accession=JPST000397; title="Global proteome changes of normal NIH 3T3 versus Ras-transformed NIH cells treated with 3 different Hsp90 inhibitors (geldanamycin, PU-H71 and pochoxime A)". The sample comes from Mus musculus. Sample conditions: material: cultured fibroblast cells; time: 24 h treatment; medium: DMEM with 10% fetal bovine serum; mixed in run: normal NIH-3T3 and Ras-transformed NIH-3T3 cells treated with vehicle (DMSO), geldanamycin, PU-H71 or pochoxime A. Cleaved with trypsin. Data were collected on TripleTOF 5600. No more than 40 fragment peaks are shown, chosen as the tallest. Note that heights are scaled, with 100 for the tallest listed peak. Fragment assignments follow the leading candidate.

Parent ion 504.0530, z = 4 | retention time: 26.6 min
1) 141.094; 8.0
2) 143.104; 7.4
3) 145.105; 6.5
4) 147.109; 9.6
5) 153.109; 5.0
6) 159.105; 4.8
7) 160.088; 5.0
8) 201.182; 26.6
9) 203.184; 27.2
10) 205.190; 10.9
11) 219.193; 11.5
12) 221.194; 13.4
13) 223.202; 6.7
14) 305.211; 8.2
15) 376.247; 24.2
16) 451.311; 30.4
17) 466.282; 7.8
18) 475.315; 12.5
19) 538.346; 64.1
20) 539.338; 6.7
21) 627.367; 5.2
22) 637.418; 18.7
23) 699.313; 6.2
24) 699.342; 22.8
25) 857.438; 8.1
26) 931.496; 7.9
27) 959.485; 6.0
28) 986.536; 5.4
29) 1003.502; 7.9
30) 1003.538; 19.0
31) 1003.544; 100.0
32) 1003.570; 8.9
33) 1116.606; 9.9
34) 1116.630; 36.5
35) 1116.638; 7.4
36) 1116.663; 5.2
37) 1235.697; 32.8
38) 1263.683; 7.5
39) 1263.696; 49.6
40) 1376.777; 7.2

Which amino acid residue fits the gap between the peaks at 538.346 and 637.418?
That is a gap of 99.072, so it matches valine (V) (residue mass 99.068).

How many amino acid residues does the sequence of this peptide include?
The peptide has 12 residues.

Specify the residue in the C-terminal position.
K (lysine).

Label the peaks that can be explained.
305.21 whole tag, 376.25 b1, 451.31 y1, 475.32 b2, 538.35 y2, 637.42 y3, 1003.54 b6, 1116.63 b7, 1235.70 a8, 1263.70 b8, 1376.78 b9

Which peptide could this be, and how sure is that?
(+304.21)-AVQREDLFIVSK(+304.21) (0.99)